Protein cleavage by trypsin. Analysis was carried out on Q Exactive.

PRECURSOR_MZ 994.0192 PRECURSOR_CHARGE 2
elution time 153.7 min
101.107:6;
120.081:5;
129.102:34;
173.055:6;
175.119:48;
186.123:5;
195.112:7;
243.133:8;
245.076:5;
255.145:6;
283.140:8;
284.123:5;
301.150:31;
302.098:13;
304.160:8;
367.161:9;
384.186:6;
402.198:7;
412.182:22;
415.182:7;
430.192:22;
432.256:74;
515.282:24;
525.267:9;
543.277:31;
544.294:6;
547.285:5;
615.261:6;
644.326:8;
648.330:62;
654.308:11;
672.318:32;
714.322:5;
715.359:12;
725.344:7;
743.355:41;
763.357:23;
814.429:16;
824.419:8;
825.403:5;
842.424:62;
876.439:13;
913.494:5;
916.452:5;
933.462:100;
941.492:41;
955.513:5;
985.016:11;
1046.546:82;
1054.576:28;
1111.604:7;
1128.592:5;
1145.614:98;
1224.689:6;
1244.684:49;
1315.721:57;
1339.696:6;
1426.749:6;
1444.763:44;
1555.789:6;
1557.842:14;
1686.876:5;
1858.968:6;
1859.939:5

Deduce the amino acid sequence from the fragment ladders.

Neutral precursor mass: 1986.024 Da, from m/z 994.0192 at charge 2+.

We read the y series from the C-terminus, starting from water plus a proton (19.018):
y1 175.119: +156.101 = R
y2 304.160: +129.041 = E
y3 432.256: +128.096 = K
y4 547.285: +115.029 = D
y5 648.330: +101.045 = T
y6 763.357: +115.027 = D
y7 876.439: +113.082 = L/I
y8 933.462: +57.023 = G
y9 1046.546: +113.084 = L/I
y10 1145.614: +99.068 = V
y11 1244.684: +99.070 = V
y12 1315.721: +71.037 = A
y13 1444.763: +129.042 = E
y14 1557.842: +113.079 = L/I
y15 1686.876: +129.034 = E
What is left from the last y ion to MH+: 300.16 = a gap of unknown composition

b ions, from the N-terminus, starting at a proton (1.007):
b2 186.123: +185.116 = a mass that would fit G + K
b3 301.150: +115.027 = D
b4 430.192: +129.042 = E
b5 543.277: +113.085 = L/I
b6 672.318: +129.041 = E
b7 743.355: +71.037 = A
b8 842.424: +99.069 = V
b9 941.492: +99.068 = V
b10 1054.576: +113.084 = L/I
b11 1111.604: +57.028 = G
b12 1224.689: +113.085 = L/I
b13 1339.696: +115.007 = D
b15 1555.789: +216.093 = a mass that would fit D + T, or E + S
Step from the final b ion to the whole peptide (MH+ - H2O): 413.23 = a gap of unknown composition

Together the steps give (185.116 Da)DELEAVVLGLDTDKER, with each open stretch written as its mass. Each L may be isoleucine.

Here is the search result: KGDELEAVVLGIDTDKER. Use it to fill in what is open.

185.116: KG, 185.116 by calculation
Calculated mass 1986.027 Da; observed 1986.024 Da.

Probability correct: 0.99
Assigned peaks: a1 101.11, internal-GD 173.06, y1 175.12, b2 186.12, internal-EL 243.13, internal-DE 245.08, b3-H2O 283.14, b3-NH3 284.12, b3 301.15, internal-GDE 302.10, y2 304.16, a4 402.20, b4-H2O 412.18, internal-GDEL 415.18, b4 430.19, y3 432.26, a5 515.28, b5-H2O 525.27, b5 543.28, y4 547.29, a6 644.33, y5 648.33, b6-H2O 654.31, b6 672.32, a7 715.36, b7-H2O 725.34, b7 743.36, y6 763.36, a8 814.43, b8-H2O 824.42, b8-NH3 825.40, b8 842.42, y7 876.44, a9 913.49, y8 933.46, b9 941.49, prec-H2O++ 985.02, y9 1046.55, b10 1054.58, b11 1111.60, y10-NH3 1128.59, y10 1145.61, b12 1224.69, y11 1244.68, y12 1315.72, b13 1339.70, y13-H2O 1426.75, y13 1444.76, b15 1555.79, y14 1557.84, y15 1686.88